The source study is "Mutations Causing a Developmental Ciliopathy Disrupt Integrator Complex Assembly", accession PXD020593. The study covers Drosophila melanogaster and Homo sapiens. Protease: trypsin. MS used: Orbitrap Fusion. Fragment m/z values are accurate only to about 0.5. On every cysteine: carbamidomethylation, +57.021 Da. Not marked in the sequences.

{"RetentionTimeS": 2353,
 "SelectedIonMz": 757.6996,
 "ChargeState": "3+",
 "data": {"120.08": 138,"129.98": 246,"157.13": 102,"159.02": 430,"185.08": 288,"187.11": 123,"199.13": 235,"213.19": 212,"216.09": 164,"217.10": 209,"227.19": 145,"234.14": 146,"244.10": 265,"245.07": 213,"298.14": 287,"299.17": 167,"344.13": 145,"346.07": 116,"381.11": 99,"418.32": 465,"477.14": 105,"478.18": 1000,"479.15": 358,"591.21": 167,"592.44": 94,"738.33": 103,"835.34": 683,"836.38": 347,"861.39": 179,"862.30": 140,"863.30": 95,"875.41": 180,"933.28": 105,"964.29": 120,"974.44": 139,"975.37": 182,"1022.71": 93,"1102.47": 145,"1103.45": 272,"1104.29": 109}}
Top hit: VLMICGQMMGWEPFLPFSK
ID confidence: 99%
PTMs: only the fixed ones; Formula: C105H159N23O25S4; Calculated monoisotopic mass: 2270.0760 Da; Precursor error: +0.4 ppm; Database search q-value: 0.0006; Precursor neutral mass: 2270.077 Da
Fragment matches: 478.18 [y4]; 835.34 [y7]; 418.32 [y7++]; 159.02 [imm. W]; 479.15 [y4 M+1]; 836.38 [y7 M+1]; 185.08 [a2]; 1103.45 [b10-H2O]; 129.98 [y1-NH3]; 213.19 [b2]; 217.10 [y2-NH3]; 591.21 [y5]; 216.09 [y2-H2O]; 234.14 [y2]; 344.13 [b3]; 120.08 [imm. F]; 964.29 [y8 or y16++]; 1104.29 [b10-H2O M+1]; 933.28 [b8]; 738.33 [y6]; 381.11 [y3]